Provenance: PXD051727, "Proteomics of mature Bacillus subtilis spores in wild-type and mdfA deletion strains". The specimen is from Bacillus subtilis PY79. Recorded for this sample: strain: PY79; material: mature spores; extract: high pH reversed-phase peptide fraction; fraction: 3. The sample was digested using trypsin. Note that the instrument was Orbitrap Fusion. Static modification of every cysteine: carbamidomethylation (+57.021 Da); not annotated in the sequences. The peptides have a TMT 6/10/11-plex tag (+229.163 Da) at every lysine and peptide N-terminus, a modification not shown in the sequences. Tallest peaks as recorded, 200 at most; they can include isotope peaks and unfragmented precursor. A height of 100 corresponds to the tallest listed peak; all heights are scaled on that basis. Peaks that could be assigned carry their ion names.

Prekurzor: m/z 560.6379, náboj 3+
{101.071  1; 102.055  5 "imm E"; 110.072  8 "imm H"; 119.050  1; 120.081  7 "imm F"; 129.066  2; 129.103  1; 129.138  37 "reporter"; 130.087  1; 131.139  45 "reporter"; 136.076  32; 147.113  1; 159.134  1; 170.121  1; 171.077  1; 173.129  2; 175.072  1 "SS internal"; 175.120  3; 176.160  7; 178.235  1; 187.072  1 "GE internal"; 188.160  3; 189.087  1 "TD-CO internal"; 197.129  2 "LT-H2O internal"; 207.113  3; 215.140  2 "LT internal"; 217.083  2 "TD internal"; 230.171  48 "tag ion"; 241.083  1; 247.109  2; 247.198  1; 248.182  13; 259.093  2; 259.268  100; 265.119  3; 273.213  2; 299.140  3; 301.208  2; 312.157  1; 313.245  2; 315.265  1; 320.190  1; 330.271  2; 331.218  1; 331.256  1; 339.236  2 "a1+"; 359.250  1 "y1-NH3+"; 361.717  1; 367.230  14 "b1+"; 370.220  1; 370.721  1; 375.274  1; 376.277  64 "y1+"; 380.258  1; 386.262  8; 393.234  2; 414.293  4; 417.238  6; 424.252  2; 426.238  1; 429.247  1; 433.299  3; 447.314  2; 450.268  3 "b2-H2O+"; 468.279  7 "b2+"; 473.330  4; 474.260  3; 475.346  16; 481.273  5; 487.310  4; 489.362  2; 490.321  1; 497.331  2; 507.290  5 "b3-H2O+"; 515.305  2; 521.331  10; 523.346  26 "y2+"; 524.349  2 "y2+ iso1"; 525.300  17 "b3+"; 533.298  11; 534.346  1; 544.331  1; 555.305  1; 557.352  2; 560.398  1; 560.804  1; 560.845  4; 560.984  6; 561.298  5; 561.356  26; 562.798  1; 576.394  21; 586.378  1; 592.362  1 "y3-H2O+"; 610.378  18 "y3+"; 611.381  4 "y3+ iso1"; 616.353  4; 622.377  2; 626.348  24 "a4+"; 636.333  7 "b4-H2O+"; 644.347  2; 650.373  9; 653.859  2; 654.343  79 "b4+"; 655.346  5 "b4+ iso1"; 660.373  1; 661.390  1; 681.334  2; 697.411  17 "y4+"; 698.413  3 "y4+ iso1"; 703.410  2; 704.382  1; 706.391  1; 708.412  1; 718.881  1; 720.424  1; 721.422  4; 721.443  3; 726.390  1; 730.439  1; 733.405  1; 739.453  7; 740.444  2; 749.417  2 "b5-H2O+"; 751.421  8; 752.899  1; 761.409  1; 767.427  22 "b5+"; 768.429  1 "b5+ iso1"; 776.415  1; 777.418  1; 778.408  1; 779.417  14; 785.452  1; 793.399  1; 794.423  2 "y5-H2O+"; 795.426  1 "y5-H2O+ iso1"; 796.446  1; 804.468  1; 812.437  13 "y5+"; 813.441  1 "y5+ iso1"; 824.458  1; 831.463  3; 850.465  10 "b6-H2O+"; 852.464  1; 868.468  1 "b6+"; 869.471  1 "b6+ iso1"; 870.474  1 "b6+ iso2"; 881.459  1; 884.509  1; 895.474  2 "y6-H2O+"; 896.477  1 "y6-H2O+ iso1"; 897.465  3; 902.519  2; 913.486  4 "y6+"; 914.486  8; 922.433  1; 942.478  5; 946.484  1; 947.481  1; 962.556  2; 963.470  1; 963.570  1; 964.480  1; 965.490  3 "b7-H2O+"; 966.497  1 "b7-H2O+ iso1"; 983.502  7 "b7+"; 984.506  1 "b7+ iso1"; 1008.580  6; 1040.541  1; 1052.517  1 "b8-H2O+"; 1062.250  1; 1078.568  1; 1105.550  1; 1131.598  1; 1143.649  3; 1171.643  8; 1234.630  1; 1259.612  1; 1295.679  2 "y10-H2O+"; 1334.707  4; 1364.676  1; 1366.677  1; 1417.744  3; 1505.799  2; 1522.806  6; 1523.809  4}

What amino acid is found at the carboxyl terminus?
K (lysine).

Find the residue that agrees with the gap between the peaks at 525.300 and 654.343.
Observed difference: 129.043. Matching residue: glutamate (E). Residue mass: 129.043.

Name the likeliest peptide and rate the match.
HTGELTDSSFK (confident, 99%)

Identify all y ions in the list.
y1, y2, y3, y4, y5 and y6.

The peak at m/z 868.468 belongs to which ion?
m/z 868.468 is assigned as b6+, that is, the first 6 residues (HTGELT), charge 1+.

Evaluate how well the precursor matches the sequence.
The error is -0.8 ppm relative to the theoretical m/z of 560.6383.